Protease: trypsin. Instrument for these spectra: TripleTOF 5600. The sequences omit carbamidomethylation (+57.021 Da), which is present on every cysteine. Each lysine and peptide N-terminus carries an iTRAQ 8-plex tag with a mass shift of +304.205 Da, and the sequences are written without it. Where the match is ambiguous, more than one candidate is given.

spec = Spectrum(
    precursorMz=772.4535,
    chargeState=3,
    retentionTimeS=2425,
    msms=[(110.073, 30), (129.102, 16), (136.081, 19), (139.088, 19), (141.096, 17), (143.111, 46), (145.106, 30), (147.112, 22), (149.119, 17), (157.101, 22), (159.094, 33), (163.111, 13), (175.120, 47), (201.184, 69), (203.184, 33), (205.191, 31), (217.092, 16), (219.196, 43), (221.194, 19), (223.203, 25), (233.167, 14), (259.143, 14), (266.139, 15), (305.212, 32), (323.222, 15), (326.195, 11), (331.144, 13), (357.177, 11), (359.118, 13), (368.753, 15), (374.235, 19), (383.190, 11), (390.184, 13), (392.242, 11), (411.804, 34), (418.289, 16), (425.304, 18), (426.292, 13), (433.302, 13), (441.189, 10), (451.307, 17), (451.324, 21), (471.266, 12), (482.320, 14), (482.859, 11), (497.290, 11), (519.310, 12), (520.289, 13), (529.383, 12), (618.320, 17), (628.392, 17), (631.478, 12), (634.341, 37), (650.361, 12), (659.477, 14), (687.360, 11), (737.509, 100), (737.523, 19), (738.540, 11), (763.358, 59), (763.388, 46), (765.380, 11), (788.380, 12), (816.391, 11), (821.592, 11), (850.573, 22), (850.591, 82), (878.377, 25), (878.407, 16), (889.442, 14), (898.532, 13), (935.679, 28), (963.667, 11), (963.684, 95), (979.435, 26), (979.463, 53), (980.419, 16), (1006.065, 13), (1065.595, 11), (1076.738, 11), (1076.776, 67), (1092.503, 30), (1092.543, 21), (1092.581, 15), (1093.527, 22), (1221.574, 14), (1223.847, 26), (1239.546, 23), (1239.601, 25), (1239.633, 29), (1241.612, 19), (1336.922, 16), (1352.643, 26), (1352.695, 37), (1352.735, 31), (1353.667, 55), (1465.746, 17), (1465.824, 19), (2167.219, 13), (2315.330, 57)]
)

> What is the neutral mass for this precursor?
That works out to 2314.339 Da: (m/z − 1.00728) × 3.

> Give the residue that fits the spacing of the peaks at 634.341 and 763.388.
Observed 129.047, residue mass 129.043, matched to glutamate (E).

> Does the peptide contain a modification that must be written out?
Modifications to report: none.

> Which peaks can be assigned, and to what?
{"175.120": "y1", "259.143": "y2-NH3", "305.212": "cleaved tag", "357.177": "internal-ENI", "390.184": "y3-NH3", "520.289": "y4", "634.341": "y5", "737.509": "b1", "763.388": "y6", "850.591": "b2", "878.407": "y7", "898.532": "b10^2+", "935.679": "a3", "963.684": "b3", "979.463": "y8", "1076.776": "b4", "1092.543": "y9", "1221.574": "y10-H2O", "1223.847": "b5", "1239.601": "y10", "1336.922": "b6", "1352.695": "y11", "1465.746": "y12"}

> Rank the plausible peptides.
#1 KLILFLTDENIMTR (0.99)

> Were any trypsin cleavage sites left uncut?
Cleavage was missed after K1, for a total of 1.

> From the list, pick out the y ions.
y1, y4, y5, y6, y7, y8, y9, y10, y11 and y12.

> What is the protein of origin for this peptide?
SAM domain-containing protein (SAMD9L, A0ABI7WMZ1), residues 526 to 539.

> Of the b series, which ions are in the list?
b1, b2, b3, b4, b5, b6 and b10.